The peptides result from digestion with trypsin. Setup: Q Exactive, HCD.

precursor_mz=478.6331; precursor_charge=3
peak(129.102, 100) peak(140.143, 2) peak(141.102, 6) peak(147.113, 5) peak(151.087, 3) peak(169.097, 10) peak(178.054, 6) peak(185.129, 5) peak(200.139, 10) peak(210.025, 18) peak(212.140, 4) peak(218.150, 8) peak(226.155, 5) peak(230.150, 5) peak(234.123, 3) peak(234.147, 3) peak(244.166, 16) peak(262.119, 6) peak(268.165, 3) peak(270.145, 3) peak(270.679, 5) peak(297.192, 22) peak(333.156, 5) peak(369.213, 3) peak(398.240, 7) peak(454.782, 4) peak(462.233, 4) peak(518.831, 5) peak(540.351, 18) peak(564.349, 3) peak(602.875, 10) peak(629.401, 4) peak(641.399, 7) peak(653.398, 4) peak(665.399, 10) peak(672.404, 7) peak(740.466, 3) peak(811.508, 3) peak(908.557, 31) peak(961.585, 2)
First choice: KTPAKPAVTPAKPK
Confidence in the match: confident
Modifications: none; Elemental formula: C66H116N18O17; Matched intensity: 71%; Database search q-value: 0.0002
Labelled peaks:
ion	m/z
y1	147.113
y2	244.166
y5	540.351
y5++	270.679
y6	641.399
y7	740.466
y8	811.508
y9	908.557
y9++	454.782
y10++	518.831
y12++	602.875
y13++	653.398
b2	230.150
b4	398.240
y1-H2O	129.102
y2-H2O	226.155
b2-H2O	212.140
int(PAV)	268.165
int(TPA)	270.145
int(PAK)	297.192
int(PAVT)	369.213
int(PAKPAV)	564.349